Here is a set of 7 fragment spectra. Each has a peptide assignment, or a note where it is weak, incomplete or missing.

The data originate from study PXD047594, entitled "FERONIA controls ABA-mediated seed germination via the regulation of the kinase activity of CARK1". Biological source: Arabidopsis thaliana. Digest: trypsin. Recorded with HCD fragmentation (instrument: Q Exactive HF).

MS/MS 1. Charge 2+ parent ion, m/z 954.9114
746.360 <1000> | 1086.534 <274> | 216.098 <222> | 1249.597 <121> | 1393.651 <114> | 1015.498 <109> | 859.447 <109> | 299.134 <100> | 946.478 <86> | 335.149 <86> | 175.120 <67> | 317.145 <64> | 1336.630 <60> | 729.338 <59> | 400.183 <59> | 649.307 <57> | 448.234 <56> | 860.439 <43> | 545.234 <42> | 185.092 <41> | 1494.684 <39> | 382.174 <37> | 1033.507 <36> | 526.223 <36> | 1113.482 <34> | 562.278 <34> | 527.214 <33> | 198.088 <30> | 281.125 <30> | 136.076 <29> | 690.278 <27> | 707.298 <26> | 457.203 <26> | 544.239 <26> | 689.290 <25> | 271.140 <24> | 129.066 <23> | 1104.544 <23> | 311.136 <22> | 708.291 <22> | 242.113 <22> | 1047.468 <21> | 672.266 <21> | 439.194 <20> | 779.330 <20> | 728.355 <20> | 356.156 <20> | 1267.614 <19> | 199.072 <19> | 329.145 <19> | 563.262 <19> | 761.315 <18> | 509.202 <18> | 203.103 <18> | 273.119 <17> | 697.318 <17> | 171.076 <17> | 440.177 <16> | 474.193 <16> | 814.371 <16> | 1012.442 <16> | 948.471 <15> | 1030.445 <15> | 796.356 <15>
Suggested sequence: TNTTGSYAS[Phospho]SLPSNLC[Carbamidomethyl]R (confidence 0.90); TNTTGS[Phospho]YASSLPSNLC[Carbamidomethyl]R (confidence 0.05)
Positional isomers that this scan does not fully resolve.
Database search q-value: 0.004
Residues the ladder does not order: T1-N2, T4-A8
Fragment annotation (first sequence):
136.076 → immonium Y
175.120 → y1
185.092 → PS internal
198.088 → b2-H2O
199.072 → b2-NH3
203.103 → TT internal
216.098 → b2
299.134 → b3-H2O
317.145 → b3
335.149 → y2
400.183 → b4-H2O
448.234 → y3
457.203 → b5-H2O
544.239 → b6-H2O
562.278 → y4
649.307 → y5
707.298 → b7-H2O
708.291 → b7-NH3
728.355 → y6-H2O
729.338 → y6-NH3
746.360 → y6
779.330 → b8-NH3
796.356 → b8
859.447 → y7
946.478 → y8
1015.498 → y9-H3PO4
1086.534 → y10-H3PO4
1113.482 → y9
1249.597 → y11-H3PO4
1336.630 → y12-H3PO4
1393.651 → y13-H3PO4
1494.684 → y14-H3PO4

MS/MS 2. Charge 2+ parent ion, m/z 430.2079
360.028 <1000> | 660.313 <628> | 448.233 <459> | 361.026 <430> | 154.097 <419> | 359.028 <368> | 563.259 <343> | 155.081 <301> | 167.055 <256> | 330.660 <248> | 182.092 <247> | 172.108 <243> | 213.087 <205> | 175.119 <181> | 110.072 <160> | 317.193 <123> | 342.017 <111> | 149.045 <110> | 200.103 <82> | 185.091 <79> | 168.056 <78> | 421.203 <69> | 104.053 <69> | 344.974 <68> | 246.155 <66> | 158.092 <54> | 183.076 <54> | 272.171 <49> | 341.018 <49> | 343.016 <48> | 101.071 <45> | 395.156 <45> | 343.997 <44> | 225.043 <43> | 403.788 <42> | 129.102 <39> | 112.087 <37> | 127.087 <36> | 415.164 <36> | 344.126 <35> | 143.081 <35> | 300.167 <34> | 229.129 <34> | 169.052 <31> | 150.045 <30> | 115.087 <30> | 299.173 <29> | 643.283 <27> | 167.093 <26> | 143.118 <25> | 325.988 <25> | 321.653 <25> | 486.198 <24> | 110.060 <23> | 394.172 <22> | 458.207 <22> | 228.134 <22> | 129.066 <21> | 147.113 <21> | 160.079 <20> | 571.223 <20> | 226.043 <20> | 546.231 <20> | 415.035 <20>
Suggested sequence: QAPDMAAR (confidence 0.99)
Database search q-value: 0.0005
Residues the ladder does not order: Q1-A2
Fragment annotation:
101.071 → a1
104.053 → immonium M
112.087 → immonium R-NH3
115.087 → AA-CO internal
143.081 → AA internal
158.092 → y1-NH3
172.108 → a2
175.119 → y1
182.092 → b2-H2O
183.076 → b2-NH3
185.091 → PD-CO internal
200.103 → b2
213.087 → PD internal
229.129 → y2-NH3
246.155 → y2
300.167 → y3-NH3
317.193 → y3
321.653 → y6-H2O²⁺
330.660 → y6²⁺
344.126 → PDM internal
394.172 → b4-H2O
395.156 → b4-NH3
415.164 → APDM internal
421.203 → prec-H2O²⁺
448.233 → y4
486.198 → PDMAA internal
546.231 → y5-NH3
563.259 → y5
643.283 → y6-NH3
660.313 → y6

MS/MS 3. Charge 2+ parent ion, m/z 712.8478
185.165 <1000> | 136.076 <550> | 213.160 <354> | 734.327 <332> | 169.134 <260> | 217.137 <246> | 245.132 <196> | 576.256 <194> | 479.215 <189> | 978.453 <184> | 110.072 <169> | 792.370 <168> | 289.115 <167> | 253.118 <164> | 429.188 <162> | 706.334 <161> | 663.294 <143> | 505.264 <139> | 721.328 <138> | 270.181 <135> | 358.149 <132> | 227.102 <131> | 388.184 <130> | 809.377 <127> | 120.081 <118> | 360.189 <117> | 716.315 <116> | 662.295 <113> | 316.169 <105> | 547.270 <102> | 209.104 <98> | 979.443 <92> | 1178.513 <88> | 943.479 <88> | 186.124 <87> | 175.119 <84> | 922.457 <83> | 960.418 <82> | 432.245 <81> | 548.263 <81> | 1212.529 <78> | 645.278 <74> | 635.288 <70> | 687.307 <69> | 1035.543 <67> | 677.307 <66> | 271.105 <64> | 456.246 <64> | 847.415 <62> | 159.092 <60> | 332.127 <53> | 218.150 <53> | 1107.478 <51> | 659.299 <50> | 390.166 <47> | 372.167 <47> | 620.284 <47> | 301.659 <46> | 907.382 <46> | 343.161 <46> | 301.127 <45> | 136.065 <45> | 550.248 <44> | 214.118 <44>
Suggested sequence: VLGTFGYHAPEYA (confidence 0.99)
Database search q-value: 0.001
Residues the ladder does not order: V1-L2, T4-F5, G6-Y7, P10-E11, Y12-A13
Fragment annotation:
110.072 → immonium H
120.081 → immonium F
136.076 → immonium Y
185.165 → a2
213.160 → b2
253.118 → y2
270.181 → b3
358.149 → GYH internal
372.167 → YHA internal
390.166 → PEY internal
429.188 → GYHA internal
479.215 → y4
550.248 → y5
687.307 → y6
907.382 → y8
1212.529 → y11

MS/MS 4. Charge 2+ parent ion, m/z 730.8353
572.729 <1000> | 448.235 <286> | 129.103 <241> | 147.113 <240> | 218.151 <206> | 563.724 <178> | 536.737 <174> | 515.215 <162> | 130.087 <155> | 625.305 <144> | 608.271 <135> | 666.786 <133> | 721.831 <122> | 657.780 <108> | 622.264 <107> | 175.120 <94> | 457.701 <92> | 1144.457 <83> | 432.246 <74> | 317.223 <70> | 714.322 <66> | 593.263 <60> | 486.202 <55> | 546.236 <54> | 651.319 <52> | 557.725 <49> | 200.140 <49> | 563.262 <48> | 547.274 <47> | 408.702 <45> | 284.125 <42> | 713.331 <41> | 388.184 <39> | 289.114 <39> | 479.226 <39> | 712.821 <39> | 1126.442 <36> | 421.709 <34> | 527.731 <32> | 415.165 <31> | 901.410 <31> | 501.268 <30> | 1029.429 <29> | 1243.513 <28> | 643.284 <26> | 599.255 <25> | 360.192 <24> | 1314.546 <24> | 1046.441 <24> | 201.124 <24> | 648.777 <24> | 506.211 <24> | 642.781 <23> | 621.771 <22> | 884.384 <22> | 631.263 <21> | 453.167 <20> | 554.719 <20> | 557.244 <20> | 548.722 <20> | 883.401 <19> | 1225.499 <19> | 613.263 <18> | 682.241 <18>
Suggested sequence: SSNVLLFDDDVAK + a potassium ion in place of a proton (+37.956 Da) (site open) (confidence 0.90)
Fragment annotation:
129.103 → y1-H2O
130.087 → y1-NH3
147.113 → y1
200.140 → y2-H2O
201.124 → y2-NH3
218.151 → y2
289.114 → b3
317.223 → y3
388.184 → b4
415.165 → y7-H2O²⁺
432.246 → y4
501.268 → b5
547.274 → y5
682.241 → y6-H2O
721.831 → prec-H2O²⁺
1029.429 → b9
1126.442 → b10-H2O
1144.457 → b10

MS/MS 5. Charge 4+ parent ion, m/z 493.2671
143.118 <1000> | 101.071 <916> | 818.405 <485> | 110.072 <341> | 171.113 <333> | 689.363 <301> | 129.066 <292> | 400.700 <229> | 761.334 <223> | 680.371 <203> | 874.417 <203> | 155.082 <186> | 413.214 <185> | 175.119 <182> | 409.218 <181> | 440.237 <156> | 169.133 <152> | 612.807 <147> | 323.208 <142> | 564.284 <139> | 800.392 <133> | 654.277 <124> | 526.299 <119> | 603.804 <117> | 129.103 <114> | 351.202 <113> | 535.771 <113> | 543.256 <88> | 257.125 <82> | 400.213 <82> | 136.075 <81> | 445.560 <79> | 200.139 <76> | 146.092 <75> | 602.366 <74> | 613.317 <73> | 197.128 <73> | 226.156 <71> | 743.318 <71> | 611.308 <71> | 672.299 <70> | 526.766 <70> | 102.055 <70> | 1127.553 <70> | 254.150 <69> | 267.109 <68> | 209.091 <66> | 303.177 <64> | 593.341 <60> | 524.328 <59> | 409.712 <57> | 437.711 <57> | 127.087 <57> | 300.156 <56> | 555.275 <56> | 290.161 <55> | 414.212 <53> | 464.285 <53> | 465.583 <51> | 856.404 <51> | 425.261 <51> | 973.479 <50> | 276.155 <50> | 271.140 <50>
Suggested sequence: GLEYLHEKANPH[Carbamidomethyl]VIHR (confidence 0.20); GLEYLH[Carbamidomethyl]EKANPHVIHR (confidence 0.10); GLEYLHEK[Carbamidomethyl]ANPHVIHR (confidence 0.10)
Positional isomers that this scan does not fully resolve.
Fragment annotation (first sequence):
102.055 → immonium E
110.072 → immonium H
136.075 → immonium Y
143.118 → a2
171.113 → b2
175.119 → y1
300.156 → b3
414.212 → YLH internal
425.261 → y3
465.583 → y11³⁺
524.328 → y4
543.256 → EYLH internal
689.363 → y11-NH3²⁺

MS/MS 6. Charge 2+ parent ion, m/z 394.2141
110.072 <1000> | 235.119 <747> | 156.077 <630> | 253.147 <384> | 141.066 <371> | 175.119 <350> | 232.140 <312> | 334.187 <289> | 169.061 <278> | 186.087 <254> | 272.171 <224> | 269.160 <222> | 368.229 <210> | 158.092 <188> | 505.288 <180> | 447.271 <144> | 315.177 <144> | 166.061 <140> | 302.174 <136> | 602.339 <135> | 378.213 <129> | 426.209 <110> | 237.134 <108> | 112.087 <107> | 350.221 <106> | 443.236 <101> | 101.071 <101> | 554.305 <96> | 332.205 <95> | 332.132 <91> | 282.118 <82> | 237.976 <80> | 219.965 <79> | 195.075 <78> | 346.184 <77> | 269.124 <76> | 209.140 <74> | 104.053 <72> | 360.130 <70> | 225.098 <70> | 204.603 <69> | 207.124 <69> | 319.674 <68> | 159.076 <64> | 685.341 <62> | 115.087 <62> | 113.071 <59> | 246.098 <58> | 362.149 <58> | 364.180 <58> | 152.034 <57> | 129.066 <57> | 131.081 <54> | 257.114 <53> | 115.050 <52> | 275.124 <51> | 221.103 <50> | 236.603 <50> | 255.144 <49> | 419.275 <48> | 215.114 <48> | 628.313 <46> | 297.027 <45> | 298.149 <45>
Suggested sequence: ANPHVIH (confidence 0.95)
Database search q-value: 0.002
Residues the ladder does not order: A1-N2
Fragment annotation:
110.072 → immonium H
156.077 → y1
158.092 → a2
169.061 → b2-NH3
186.087 → b2
253.147 → y4²⁺
255.144 → a3
269.160 → y2
334.187 → PHV internal
368.229 → y3
447.271 → PHVI internal
505.288 → y4
602.339 → y5

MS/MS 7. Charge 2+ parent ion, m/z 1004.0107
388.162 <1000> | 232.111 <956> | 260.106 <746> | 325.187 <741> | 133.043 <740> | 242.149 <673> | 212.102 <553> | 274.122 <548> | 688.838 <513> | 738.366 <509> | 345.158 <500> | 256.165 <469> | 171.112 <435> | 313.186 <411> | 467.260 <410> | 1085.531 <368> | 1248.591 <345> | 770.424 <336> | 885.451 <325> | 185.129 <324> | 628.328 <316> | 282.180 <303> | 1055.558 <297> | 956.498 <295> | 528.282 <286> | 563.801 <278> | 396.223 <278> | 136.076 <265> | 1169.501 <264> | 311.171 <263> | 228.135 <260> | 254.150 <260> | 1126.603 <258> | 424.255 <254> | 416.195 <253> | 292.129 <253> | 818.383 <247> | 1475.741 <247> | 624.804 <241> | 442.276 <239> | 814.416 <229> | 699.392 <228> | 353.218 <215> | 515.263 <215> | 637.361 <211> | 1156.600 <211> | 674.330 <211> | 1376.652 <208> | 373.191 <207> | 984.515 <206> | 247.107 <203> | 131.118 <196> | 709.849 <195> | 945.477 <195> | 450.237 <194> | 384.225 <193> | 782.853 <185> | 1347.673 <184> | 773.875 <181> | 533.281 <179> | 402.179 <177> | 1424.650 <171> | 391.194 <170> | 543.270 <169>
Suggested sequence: LAAVAALC[Carbamidomethyl]VQYEANFRPN (confidence 0.30)
Fragment annotation:
133.043 → immonium C(cam)
136.076 → immonium Y
185.129 → b2
212.102 → y2-H2O
256.165 → b3
533.281 → y4
770.424 → b8
782.853 → y13-NH3²⁺
818.383 → y14-NH3²⁺